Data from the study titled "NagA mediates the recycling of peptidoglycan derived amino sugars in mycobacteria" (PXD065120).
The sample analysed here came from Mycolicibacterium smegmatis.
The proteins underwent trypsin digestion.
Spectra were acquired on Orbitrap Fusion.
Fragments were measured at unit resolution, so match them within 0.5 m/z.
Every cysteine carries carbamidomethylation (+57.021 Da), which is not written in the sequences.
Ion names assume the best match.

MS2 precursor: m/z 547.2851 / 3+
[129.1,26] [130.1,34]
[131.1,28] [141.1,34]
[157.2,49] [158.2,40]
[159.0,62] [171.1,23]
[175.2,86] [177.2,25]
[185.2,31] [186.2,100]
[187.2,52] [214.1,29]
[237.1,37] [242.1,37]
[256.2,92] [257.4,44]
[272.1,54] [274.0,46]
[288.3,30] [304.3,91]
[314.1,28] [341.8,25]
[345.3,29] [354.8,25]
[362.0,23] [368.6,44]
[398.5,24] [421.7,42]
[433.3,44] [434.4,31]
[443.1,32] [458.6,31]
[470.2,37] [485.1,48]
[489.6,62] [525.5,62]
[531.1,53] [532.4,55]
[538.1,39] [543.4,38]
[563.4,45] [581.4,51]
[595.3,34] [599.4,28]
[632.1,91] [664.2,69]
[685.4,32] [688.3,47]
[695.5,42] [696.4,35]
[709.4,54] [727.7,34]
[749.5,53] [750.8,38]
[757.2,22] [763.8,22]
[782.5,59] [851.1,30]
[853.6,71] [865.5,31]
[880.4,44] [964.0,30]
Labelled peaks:
  175.2 y1 +R
  531.1 y9^2
  595.3 y10^2 +E
  664.2 y11^2 +H
  763.8 y13^2 +AE
  185.2 b2 +LA
  314.1 b3 +E
  563.4 b10^2
  157.2 a2 or y1-H2O
Peptide: LAEHEM(ox)PGLMALRR
Posterior probability: 0.55
Could also be: LAEHEMPGLM(ox)ALRR (0.45)
Taxon: Mycolicibacterium smegmatis
Precursor neutral mass: 1638.833 Da